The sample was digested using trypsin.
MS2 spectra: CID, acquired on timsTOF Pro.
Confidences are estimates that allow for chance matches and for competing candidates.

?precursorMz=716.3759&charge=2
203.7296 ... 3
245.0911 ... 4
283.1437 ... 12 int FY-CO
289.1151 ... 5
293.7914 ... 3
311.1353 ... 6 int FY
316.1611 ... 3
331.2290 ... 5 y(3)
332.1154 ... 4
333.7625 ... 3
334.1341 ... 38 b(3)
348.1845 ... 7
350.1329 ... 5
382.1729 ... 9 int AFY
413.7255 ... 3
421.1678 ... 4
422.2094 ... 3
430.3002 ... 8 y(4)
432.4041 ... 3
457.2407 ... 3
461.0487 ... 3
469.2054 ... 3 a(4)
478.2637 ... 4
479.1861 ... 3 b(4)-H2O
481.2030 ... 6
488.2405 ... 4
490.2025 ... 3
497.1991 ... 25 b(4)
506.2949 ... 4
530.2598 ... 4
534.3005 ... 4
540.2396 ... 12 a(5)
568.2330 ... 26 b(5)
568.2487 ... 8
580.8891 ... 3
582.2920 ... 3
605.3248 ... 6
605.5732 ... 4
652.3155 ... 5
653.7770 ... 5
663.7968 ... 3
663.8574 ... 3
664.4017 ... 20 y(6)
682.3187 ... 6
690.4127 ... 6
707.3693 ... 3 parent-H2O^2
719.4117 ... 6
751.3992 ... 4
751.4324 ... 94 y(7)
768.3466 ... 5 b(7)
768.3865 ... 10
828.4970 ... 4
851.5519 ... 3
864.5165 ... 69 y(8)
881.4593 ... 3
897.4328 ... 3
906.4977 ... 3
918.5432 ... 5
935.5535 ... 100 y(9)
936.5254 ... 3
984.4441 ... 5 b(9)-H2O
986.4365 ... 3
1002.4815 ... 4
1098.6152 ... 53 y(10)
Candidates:
#1 DAFYAISSFVIAK - 99%
Modifications: none
Chemical formula: C69H102N14O19
Monoisotopic mass: 1430.7446 Da
Bond coverage: 7 of 12
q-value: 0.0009
Observed mass: 1430.737 Da
Termini: one end was not made by the enzyme
Order not fixed by the main ion series: D1-F3, S8-F9, I11-K13